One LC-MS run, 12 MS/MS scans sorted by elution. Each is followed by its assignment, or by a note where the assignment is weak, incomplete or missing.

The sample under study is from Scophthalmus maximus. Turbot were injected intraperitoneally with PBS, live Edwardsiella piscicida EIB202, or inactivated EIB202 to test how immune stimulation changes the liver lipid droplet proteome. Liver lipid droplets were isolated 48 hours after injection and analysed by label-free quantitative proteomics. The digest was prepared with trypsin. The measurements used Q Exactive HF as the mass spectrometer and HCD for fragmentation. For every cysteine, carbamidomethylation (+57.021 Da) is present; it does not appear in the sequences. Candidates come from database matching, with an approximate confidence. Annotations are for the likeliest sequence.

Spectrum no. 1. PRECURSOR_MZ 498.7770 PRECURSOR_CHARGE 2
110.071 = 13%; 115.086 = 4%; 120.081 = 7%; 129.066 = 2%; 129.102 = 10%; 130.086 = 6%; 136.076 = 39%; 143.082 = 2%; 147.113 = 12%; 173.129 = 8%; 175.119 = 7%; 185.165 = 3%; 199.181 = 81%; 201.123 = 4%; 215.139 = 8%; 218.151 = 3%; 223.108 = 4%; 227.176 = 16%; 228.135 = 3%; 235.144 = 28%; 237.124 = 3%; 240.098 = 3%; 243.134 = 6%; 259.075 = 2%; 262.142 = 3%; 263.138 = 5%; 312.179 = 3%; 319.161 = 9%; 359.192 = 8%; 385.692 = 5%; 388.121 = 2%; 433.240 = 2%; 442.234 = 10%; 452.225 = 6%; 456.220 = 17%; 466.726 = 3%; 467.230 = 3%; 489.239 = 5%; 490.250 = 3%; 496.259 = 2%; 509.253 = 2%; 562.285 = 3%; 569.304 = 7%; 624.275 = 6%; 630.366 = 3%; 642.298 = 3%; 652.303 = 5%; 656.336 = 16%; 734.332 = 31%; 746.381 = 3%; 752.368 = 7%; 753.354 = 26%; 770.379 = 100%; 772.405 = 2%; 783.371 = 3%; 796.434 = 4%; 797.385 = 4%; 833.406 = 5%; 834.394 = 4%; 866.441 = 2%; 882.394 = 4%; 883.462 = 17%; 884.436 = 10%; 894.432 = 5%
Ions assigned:
147.113 → y1+ +K
262.142 → y2+ +D
319.161 → y3+ +G
456.220 → y4+ +H
569.304 → y5+ +L
656.336 → y6+ +S
770.379 → y7+ +N
385.692 → y7++
883.462 → y8+ +I
442.234 → y8++
227.176 → b2+ +LI
129.102 → y1-H2O+
130.086 → y1-NH3+
752.368 → y7-H2O+
753.354 → y7-NH3+
866.441 → y8-NH3+
199.181 → a2+
173.129 → SL-CO internal
201.123 → SL internal
228.135 → IN internal
452.225 → NSLH internal
110.071 → immonium H
Proposed sequence: LINSLHGDK, confident
Modified residues: none
Mass error: -0.5 ppm

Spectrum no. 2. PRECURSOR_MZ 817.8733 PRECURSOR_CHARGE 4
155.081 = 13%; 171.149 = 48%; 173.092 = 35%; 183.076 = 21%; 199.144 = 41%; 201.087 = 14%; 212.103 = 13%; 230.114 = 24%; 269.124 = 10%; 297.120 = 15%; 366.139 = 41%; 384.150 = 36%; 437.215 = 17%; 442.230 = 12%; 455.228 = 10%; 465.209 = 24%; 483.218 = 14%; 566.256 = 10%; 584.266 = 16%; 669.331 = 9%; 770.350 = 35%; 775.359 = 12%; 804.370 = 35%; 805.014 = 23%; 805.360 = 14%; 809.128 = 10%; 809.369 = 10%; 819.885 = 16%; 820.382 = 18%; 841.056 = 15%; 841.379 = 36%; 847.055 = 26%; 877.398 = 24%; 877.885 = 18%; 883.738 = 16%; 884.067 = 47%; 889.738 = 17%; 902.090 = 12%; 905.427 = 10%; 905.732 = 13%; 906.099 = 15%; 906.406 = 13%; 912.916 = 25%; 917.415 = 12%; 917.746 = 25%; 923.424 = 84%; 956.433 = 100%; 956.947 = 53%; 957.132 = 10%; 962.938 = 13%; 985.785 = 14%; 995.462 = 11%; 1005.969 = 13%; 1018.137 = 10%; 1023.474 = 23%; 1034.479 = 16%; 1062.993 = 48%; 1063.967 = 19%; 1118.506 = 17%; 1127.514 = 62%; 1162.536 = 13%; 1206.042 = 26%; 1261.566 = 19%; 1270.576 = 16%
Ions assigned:
995.462 → y8+
669.331 → y11++ +DKV
905.427 → y15++
962.938 → y16++ +D
1162.536 → y20++
775.359 → y20+++
1206.042 → y21++ +S
804.370 → y21+++
847.055 → y22+++ +Q
889.738 → y23+++ +Q
923.424 → y24+++ +T
956.433 → y25+++ +V
1023.474 → y28+++ +GGS
201.087 → b2+ +EA
877.398 → y7-NH3+
1261.566 → y22-NH3++
183.076 → b2-H2O+
297.120 → b4-H2O+
384.150 → b5-H2O+
483.218 → b6-H2O+
584.266 → b7-H2O+
841.379 → b9-NH3+
173.092 → a2+
230.114 → a3+
Proposed sequence: EAGGSVTQQSGDNIDDKNDDKVTHM(+15.99)NVYSK, fairly confident
Modified residues: oxidation on M25
Mass error: +1.7 ppm

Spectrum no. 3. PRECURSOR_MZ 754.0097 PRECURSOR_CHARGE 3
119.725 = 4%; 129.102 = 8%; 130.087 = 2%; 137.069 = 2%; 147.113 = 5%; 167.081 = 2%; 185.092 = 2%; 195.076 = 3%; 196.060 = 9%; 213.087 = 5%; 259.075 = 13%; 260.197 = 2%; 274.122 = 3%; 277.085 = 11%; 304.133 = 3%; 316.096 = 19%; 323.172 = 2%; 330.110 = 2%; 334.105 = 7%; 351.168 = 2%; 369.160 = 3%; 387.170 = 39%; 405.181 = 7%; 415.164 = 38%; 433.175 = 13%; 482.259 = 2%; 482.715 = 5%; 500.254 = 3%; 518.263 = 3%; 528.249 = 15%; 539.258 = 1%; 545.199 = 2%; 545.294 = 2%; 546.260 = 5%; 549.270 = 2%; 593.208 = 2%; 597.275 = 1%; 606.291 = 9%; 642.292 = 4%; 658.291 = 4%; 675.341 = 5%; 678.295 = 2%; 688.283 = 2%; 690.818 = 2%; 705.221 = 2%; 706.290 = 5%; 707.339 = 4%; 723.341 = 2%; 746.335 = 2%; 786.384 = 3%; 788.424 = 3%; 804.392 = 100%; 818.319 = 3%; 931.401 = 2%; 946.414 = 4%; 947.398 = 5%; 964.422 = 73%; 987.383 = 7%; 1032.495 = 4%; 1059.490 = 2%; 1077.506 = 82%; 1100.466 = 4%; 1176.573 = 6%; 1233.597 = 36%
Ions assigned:
147.113 → y1+ +K
675.341 → y6+
788.424 → y7+ +I
1032.495 → y9+ +DE
330.110 → b3+ +(-17.03)-QAM(+15.99)
987.383 → b8+
1100.466 → b9+ +L
129.102 → y1-H2O+
130.087 → y1-NH3+
Proposed sequence: (-17.03)-QAM(+15.99)QERDELQDEINNQATK, fairly confident
Modified residues: cyclisation to pyroglutamate on the N-terminus and oxidation on M3
Mass error: -0.0 ppm

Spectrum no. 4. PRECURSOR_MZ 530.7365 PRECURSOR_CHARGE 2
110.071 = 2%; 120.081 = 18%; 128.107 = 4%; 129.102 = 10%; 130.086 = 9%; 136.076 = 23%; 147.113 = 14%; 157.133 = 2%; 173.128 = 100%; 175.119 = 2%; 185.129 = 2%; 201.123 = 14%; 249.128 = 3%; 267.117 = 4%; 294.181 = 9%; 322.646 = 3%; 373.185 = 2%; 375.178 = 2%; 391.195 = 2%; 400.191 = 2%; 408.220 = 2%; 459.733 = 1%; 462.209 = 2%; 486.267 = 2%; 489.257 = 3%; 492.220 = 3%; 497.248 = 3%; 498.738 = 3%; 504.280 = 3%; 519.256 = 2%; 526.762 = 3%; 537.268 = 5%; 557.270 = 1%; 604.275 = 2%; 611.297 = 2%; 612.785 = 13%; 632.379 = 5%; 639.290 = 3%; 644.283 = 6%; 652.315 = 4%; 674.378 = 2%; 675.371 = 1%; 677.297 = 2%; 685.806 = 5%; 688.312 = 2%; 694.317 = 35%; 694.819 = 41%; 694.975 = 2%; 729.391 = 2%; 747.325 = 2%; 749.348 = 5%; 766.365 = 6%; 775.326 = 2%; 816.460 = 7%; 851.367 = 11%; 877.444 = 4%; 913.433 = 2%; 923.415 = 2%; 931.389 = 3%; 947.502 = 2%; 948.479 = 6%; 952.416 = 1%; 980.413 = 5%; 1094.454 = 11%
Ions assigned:
175.119 → y1+ +R
489.257 → y4+ +AGW
652.315 → y5+ +Y
766.365 → y6+ +N
913.433 → y7+ +F
267.117 → a2+
498.738 → prec-CH4SO++
120.081 → immonium F
136.076 → immonium Y
Proposed sequence: M(+15.99)FNYAGWR, fairly confident
Modified residues: oxidation on M1
Mass error: -1.1 ppm

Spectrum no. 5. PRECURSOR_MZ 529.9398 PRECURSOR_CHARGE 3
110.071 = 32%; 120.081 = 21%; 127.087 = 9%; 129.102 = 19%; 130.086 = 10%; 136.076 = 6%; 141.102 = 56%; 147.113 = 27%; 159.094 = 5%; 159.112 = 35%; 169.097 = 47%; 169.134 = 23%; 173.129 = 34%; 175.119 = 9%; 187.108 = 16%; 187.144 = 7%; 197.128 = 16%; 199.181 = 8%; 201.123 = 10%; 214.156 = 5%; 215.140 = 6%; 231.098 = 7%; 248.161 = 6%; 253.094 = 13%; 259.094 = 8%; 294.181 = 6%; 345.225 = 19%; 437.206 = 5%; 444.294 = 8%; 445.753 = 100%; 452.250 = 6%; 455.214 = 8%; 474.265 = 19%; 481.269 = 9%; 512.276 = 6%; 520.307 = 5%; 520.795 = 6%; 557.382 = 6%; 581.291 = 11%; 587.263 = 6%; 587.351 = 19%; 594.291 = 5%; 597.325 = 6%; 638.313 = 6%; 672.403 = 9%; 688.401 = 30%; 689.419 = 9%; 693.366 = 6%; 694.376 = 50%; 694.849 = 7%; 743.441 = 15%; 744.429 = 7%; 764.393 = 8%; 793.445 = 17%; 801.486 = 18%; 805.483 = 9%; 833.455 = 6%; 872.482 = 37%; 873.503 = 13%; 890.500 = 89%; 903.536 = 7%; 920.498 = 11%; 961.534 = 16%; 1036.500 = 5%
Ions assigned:
147.113 → y1+ +K
693.366 → y6+
1036.500 → y9+ +DDL
201.123 → b2+ +SL
129.102 → y1-H2O+
130.086 → y1-NH3+
173.129 → a2+
110.071 → immonium H
120.081 → immonium F
Proposed sequence: SLITHDDLFEQAAK, leaning
Probable second peptide in the scan: EELTLEGIR (2+), giving y1+ 175.119, b2+ 259.094, y3+ 345.225, y4+ 474.265, y5+ 587.351, y6+ 688.401, y7+ 801.486

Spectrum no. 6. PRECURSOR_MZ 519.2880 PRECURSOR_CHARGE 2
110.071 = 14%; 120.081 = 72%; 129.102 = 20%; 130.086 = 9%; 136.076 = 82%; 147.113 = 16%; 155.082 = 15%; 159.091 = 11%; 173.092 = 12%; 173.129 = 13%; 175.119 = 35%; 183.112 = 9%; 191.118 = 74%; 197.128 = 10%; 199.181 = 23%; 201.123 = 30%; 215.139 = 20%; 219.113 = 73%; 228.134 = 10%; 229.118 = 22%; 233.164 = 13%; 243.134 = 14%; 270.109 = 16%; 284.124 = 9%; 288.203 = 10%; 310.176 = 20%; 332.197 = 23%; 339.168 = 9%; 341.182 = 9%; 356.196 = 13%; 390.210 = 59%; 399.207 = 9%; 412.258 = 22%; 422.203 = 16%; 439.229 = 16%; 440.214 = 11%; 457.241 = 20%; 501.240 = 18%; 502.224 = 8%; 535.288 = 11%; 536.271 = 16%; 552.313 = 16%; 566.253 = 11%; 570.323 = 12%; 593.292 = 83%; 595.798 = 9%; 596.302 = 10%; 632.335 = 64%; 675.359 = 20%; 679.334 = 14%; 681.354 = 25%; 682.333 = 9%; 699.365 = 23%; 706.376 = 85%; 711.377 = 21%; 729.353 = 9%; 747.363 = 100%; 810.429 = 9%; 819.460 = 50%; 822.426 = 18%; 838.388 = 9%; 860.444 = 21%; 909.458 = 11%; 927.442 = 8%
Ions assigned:
147.113 → y1+ +K
310.176 → y2+ +Y
536.271 → y4+ +PE
593.292 → y5+ +G
706.376 → y6+ +L
819.460 → y7+ +I
219.113 → b2+ +AF
332.197 → b3+ +I
129.102 → y1-H2O+
130.086 → y1-NH3+
191.118 → a2+
284.124 → GPE internal
120.081 → immonium F
136.076 → immonium Y
Proposed sequence: AFILGPEYK, confident
Modified residues: none
Mass error: +2.0 ppm
Probable second peptide in the scan: QVQTLEIDLESQR (3+), giving y1+ 175.119, b2+ 228.134, y3+ 390.210, b4+ 457.241, b5+ 570.323, y5+ 632.335, b6+ 699.365, y6+ 747.363, y7+ 860.444

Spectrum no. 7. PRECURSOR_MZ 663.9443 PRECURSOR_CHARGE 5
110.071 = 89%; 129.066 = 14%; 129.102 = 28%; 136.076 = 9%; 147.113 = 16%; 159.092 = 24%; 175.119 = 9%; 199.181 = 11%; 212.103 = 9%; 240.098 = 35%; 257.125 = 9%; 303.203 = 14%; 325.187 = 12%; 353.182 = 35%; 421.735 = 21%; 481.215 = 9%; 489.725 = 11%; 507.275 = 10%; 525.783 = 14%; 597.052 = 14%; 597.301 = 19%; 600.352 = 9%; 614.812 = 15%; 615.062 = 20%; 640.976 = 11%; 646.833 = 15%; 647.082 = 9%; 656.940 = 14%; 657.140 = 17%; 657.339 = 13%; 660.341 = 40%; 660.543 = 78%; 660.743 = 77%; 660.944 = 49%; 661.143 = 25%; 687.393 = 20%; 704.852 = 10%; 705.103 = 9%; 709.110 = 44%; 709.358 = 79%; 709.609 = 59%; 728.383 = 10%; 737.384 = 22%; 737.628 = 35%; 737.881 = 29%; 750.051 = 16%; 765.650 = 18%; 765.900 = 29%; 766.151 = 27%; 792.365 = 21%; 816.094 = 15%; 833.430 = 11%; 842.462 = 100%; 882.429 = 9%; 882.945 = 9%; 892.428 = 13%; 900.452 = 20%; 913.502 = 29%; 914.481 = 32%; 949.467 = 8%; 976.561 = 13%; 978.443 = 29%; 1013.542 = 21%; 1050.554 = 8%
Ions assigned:
147.113 → y1+ +K
303.203 → y3+ +GV
842.462 → y8+
421.735 → y8++
913.502 → y9+ +A
1050.554 → y10+ +H
525.783 → y10++
687.393 → y13++ +PLL
816.094 → y23+++
257.125 → b2+ +QQ
129.102 → y1-H2O+
728.383 → y7-NH3+
240.098 → b2-NH3+
353.182 → b3-NH3+
660.341 → prec-H2O^5
660.543 → prec-NH3^5
110.071 → immonium H
136.076 → immonium Y
660.743 → prec-NH3^5 iso1
660.944 → prec-NH3^5 iso2
661.143 → prec-NH3^5 iso3
Proposed sequence: QQLISYHTEGQGEDKEVPLLHAPVEVDGVK, fairly confident
Modified residues: none
Mass error: +2.1 ppm

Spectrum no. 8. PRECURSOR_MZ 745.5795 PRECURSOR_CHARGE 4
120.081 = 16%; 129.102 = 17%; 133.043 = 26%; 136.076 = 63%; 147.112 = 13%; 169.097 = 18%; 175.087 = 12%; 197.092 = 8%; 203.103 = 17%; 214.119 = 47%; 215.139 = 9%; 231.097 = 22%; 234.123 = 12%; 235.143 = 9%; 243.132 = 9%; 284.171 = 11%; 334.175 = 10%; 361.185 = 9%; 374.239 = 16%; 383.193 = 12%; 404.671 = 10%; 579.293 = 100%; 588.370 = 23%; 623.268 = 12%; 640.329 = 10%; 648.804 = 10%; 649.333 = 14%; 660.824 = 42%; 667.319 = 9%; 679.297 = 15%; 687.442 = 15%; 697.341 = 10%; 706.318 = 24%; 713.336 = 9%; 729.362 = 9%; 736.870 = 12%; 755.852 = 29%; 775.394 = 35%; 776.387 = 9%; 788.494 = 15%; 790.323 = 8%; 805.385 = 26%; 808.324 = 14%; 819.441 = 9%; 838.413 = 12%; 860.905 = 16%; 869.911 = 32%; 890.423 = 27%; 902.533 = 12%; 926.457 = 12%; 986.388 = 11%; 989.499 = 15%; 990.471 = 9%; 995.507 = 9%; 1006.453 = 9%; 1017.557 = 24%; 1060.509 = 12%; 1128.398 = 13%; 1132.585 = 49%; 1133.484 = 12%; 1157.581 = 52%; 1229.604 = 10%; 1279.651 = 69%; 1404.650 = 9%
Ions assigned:
147.112 → y1+ +K
284.171 → y2+ +H
649.333 → y5+ +DHI
819.441 → y7+ +AV
648.804 → y11++
706.318 → y12++ +D
755.852 → y13++ +V
805.385 → y14++ +V
869.911 → y15++ +E
926.457 → y16++ +I
1006.453 → y17++ +C
231.097 → b2+ +TE
679.297 → b6+
808.324 → b7+ +E
1128.398 → b9+ +CC
129.102 → y1-H2O+
860.905 → y15-H2O++
790.323 → b7-H2O+
203.103 → a2+
133.043 → immonium C(cam)
136.076 → immonium Y
Proposed sequence: TEYGDLECCIEVVDSM(+15.99)QDAVDHIHK, confident
Modified residues: oxidation on M16
Mass error: +5.3 ppm

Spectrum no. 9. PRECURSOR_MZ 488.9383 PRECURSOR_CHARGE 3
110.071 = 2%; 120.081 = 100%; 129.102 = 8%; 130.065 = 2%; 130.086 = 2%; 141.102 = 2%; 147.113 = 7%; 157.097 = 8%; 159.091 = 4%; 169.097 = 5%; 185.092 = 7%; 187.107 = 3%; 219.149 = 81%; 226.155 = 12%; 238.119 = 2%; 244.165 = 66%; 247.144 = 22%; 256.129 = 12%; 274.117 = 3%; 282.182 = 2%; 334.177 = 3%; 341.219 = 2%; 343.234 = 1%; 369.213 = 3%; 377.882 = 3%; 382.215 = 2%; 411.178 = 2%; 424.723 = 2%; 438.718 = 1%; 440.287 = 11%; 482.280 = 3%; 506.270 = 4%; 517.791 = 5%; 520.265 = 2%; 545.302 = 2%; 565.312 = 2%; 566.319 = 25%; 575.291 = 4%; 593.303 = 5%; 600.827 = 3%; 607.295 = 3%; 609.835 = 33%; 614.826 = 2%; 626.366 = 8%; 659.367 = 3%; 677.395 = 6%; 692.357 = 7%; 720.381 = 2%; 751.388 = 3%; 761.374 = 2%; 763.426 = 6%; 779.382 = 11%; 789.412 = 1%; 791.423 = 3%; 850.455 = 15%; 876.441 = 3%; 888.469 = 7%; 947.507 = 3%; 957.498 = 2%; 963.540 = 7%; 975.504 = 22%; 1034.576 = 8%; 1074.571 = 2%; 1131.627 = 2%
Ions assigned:
147.113 → y1+ +K
244.165 → y2+ +P
343.234 → y3+ +V
440.287 → y4+ +P
626.366 → y5+ +W
763.426 → y6+ +H
382.215 → y6++
850.455 → y7+ +S
963.540 → y8+ +L
1034.576 → y9+ +A
517.791 → y9++
1131.627 → y10+ +P
566.319 → y10++
377.882 → y10+++
609.835 → y11++ +S
659.367 → y12++ +V
247.144 → b2+ +FV
334.177 → b3+ +S
129.102 → y1-H2O+
130.086 → y1-NH3+
226.155 → y2-H2O+
600.827 → y11-H2O++
219.149 → a2+
141.102 → PA-CO internal
157.097 → SP-CO internal
169.097 → PA internal
185.092 → SP internal
187.107 → VS internal
238.119 → SPA-H2O internal
256.129 → SPA internal
282.182 → PAL internal
369.213 → SPAL internal
411.178 → SHW internal
506.270 → PALSH internal
520.265 → HWPV internal
110.071 → immonium H
120.081 → immonium F
159.091 → immonium W
Proposed sequence: FVSPALSHWPVPK, confident
Modified residues: none
Mass error: +0.4 ppm

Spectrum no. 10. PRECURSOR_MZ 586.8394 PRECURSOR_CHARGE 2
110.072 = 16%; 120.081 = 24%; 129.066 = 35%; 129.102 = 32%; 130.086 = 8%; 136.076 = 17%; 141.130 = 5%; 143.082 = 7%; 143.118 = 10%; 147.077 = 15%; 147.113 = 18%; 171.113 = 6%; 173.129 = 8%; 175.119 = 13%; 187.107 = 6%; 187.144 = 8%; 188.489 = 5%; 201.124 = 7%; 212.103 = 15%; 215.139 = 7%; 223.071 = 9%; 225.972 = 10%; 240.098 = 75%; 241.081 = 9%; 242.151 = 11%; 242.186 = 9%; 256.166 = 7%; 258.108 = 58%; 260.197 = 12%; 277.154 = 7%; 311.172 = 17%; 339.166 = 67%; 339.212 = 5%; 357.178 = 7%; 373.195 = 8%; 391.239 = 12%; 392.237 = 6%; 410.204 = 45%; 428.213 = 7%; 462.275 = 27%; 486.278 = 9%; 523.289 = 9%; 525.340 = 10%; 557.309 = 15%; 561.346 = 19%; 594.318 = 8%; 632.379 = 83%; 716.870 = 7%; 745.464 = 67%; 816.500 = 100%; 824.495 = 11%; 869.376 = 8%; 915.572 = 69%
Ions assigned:
147.113 → y1+ +K
260.197 → y2+ +I
391.239 → y3+ +M
462.275 → y4+ +A
561.346 → y5+ +V
632.379 → y6+ +A
745.464 → y7+ +L
816.500 → y8+ +A
915.572 → y9+ +V
258.108 → b2+ +EQ
357.178 → b3+ +V
428.213 → b4+ +A
129.102 → y1-H2O+
130.086 → y1-NH3+
242.186 → y2-H2O+
240.098 → b2-H2O+
241.081 → b2-NH3+
339.166 → b3-H2O+
410.204 → b4-H2O+
523.289 → b5-H2O+
594.318 → b6-H2O+
143.118 → VA-CO internal
171.113 → VA internal
242.151 → AVA internal
256.166 → ALA internal
Proposed sequence: EQVALAVAMIK, confident
Modified residues: none
Mass error: +0.7 ppm

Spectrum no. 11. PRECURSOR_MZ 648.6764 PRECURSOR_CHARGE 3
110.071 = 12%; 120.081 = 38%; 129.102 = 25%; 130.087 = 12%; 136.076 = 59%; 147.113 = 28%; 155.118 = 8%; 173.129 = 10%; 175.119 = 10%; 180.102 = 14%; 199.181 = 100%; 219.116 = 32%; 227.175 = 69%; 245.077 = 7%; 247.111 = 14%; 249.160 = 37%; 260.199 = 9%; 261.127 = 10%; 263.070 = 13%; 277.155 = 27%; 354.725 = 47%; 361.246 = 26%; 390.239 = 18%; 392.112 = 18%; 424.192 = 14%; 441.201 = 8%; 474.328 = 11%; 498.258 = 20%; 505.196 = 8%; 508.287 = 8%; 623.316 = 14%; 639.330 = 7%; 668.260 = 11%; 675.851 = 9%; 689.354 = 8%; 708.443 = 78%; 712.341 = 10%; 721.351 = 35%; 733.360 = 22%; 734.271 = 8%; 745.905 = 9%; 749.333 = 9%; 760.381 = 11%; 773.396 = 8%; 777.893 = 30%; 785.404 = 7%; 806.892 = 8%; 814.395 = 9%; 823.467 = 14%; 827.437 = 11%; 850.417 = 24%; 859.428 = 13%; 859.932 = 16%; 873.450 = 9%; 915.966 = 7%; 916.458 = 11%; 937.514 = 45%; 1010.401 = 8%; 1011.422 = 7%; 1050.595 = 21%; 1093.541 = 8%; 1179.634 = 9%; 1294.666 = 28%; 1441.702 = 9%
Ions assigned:
147.113 → y1+ +K
260.199 → y2+ +I
361.246 → y3+ +T
474.328 → y4+ +L
708.443 → y6+ +PH
354.725 → y6++
823.467 → y7+ +D
937.514 → y8+ +N
1050.595 → y9+ +I
1179.634 → y10+ +E
1294.666 → y11+ +D
1441.702 → y12+ +M(+15.99)
721.351 → y12++
777.893 → y13++ +L
859.428 → y14++ +Y
915.966 → y15++ +L
227.175 → b2+ +IL
390.239 → b3+ +Y
129.102 → y1-H2O+
130.087 → y1-NH3+
639.330 → y11-NH3++
689.354 → y12-CH4SO++
712.341 → y12-H2O++
850.417 → y14-H2O++
199.181 → a2+
245.077 → DE internal
249.160 → LY-CO internal
261.127 → LM(+15.99) internal
263.070 → M(+15.99)D internal
277.155 → LY internal
392.112 → M(+15.99)DE internal
424.192 → YLM(+15.99) internal
505.196 → LM(+15.99)DE internal
110.071 → immonium H
136.076 → immonium Y
859.932 → y14++ iso1
Proposed sequence: ILYLM(+15.99)DEINDPHLTIK, confident
Modified residues: oxidation on M5
Mass error: -0.0 ppm

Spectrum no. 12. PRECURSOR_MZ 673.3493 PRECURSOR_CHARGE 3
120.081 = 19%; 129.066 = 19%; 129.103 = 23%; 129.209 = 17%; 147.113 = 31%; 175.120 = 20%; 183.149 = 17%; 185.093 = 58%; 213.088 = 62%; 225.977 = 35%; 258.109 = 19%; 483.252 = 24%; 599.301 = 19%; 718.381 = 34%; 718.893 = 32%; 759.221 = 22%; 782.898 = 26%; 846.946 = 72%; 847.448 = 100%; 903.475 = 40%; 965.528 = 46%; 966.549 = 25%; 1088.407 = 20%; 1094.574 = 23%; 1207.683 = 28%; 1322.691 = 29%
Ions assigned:
147.113 → y1+ +K
965.528 → y8+
1094.574 → y9+ +E
1322.691 → y11+ +DL
718.381 → y12++ +L
782.898 → y13++ +E
846.946 → y15++ +GA
903.475 → y16++ +I
213.088 → b2+ +DP
129.103 → y1-H2O+
185.093 → a2+
129.066 → GA internal
258.109 → GAE internal
120.081 → immonium F
847.448 → y15++ iso1
Proposed sequence: DPIGAELDLESDLKDIFK, fairly confident
Modified residues: none
Mass error: +0.3 ppm